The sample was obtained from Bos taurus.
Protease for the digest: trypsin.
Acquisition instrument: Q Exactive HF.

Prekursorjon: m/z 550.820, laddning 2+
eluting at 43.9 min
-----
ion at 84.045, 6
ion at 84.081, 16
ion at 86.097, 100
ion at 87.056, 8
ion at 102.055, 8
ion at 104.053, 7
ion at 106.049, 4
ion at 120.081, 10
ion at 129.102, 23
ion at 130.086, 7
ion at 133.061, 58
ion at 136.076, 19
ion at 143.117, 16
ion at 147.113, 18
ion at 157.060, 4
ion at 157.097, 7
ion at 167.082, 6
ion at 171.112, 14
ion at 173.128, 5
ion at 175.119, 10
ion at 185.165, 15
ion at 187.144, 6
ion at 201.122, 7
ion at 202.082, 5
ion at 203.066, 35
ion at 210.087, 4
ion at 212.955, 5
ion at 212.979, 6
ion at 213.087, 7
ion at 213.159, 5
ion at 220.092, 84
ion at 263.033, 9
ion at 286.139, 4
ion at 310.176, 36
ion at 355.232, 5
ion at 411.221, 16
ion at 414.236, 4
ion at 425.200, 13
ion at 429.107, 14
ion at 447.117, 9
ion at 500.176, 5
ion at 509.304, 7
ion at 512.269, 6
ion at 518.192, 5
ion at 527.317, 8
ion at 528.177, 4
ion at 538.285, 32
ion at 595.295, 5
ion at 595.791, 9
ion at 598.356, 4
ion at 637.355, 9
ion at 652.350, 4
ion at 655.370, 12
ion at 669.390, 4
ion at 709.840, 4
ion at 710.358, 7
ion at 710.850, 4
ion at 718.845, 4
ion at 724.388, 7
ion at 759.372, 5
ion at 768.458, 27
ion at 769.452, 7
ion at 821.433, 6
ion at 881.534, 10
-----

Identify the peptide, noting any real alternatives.
VADKIQLISN, 0.99

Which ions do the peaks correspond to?
y1 at 133.061, y2 at 220.092, b2 at 171.112, b3 at 286.139, b4 at 414.236, b5 at 527.317, b6 at 655.370, b7 at 768.458, b8 at 881.534, y2-H2O at 202.082, y2-NH3 at 203.066, y6-H2O at 669.390, b5-H2O at 509.304, a2 at 143.117, int IS-CO at 173.128, int IS at 201.122, int IQL at 355.232, immonium Q-NH3 at 84.045, immonium K-NH3 at 84.081, immonium L/I at 86.097, immonium N at 87.056